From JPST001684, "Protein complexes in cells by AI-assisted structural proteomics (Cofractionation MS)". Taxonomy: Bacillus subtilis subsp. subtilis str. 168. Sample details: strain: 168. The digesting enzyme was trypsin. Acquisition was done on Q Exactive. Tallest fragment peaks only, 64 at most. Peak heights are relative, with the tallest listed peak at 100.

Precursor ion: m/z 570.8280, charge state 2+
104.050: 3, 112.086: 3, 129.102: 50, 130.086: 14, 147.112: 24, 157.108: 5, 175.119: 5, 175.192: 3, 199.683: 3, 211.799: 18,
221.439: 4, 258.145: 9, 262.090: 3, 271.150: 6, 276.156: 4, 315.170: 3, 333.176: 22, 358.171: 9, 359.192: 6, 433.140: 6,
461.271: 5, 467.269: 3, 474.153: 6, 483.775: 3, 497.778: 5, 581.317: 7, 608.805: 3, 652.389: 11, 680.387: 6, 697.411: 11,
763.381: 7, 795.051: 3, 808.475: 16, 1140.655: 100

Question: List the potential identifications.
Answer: RNPVNVKGEK
Match probability: 99%

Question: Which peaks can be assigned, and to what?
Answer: 147.11 (y1), 276.16 (y2), 333.18 (y3), 461.27 (y4), 271.15 (b2), 467.27 (b4), 581.32 (b5), 680.39 (b6), 808.48 (b7), 497.78 (b9++), 129.10 (y1-H2O), 130.09 (y1-NH3), 258.15 (y2-H2O), 315.17 (y3-H2O), 483.78 (y9-H2O++), 652.39 (a6), 112.09 (R-NH3 immonium)

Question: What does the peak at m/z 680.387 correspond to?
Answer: m/z 680.387 = b6; the first 6 residues (RNPVNV), charge 1+.